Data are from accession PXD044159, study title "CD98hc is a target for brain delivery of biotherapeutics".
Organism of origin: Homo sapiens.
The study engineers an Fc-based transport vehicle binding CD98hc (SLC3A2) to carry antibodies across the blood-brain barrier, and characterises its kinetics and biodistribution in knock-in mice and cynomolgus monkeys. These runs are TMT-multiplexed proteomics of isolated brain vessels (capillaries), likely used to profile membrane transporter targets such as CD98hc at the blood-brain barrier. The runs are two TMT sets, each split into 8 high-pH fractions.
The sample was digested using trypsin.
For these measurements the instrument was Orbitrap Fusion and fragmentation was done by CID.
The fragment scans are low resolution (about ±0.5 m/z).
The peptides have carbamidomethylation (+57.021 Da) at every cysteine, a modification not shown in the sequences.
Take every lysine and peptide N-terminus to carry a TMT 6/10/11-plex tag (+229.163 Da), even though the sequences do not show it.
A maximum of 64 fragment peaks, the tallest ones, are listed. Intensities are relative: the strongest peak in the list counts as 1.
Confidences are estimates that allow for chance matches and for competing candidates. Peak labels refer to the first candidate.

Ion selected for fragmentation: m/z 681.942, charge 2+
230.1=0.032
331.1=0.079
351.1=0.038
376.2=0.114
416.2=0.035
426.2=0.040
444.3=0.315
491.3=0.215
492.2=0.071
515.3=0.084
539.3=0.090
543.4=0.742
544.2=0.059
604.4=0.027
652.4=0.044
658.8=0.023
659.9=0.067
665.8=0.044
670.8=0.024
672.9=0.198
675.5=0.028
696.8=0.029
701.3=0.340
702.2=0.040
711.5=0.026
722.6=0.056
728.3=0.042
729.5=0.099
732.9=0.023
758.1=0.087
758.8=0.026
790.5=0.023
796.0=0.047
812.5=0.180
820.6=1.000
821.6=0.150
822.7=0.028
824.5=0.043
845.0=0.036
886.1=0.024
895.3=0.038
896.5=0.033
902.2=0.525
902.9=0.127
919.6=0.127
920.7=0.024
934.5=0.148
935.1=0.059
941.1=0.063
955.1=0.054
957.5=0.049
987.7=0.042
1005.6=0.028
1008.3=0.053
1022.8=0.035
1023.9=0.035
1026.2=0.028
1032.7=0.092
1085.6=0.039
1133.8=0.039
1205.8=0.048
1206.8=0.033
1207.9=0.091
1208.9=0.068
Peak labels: y5 (820.6), b3 (543.4), b2 (444.3), p-H2O²⁺ (672.9), y5 M+1 (821.6), y6 (919.6), y1 (376.2), y7 (1032.7), y2 (539.3), a3 (515.3), b1 (331.1), b3 M+1 (544.2), y3 (652.4), b6 (824.5), b7 (987.7), b2-H2O (426.2), a2 (416.2), b5 (711.5), y6 M+1 (920.7)
Best hit: TLVPALYK
Confidence: near certain, 99%
Lower-ranked matches: n/a
Modified residues: only the fixed ones
Formula: C60[13C]8H113N11[15N]2O15
Theoretical neutral mass: 1361.8688 Da
Matched intensity: 50%
Taxon: Homo sapiens
Order not fixed by the main ion series: P4-A5